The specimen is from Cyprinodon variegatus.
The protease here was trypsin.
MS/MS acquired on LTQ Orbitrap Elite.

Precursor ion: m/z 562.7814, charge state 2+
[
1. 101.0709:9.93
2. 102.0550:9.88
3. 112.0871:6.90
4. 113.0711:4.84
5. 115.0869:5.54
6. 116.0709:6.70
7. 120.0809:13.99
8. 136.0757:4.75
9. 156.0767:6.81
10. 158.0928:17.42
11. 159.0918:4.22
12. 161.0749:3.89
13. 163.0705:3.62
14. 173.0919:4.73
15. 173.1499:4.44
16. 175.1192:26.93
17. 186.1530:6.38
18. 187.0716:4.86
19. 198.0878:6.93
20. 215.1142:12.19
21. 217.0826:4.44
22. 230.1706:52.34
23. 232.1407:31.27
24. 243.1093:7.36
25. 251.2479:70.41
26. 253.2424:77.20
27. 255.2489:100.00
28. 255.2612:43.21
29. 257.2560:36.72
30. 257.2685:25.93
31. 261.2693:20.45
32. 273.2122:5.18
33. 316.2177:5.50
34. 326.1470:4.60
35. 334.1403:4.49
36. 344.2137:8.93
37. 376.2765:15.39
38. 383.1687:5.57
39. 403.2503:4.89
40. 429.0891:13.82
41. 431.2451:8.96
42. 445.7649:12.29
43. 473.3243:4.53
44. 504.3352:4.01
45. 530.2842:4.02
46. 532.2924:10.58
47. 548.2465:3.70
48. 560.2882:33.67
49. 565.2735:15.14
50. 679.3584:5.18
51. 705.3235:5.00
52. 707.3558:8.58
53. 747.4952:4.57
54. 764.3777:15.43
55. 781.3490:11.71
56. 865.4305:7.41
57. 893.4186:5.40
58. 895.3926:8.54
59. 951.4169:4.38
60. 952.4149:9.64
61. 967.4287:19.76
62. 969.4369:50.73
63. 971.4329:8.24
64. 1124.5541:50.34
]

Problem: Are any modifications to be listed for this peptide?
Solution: Yes, this peptide carries a TMT 6/10/11-plex tag on the N-terminus.

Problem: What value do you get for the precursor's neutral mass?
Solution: Using (m/z − 1.00728) × 2, the mass is 1123.548 Da.

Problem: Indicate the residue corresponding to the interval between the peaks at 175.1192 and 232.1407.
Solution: With a residue mass of 57.0215, glycine (G) matches the gap of 57.0215.

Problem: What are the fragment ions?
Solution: 175.1192 y1, 232.1407 y2, 565.2735 y5, 781.3490 y7, 344.2137 b1, 431.2451 b2, 560.2882 b3, 707.3558 b4, 764.3777 b5, 893.4186 b6, 158.0928 y1-NH3, 215.1142 y2-NH3, 548.2465 y5-NH3, 316.2177 a1, 403.2503 a2, 532.2924 a3, 679.3584 a4, 865.4305 a6, 1124.5541 parent, 334.1403 EFG internal, 102.0550 imm(E), 112.0871 imm(R-NH3), 120.0809 imm(F), 230.1706 intact tag

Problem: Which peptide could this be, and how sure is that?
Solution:
#1 [+229.1629]-NSEFGEGR (very high, 99%)

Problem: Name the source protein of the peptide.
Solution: HHIP like 1 (A0A3Q2EC14), residues 739 to 746.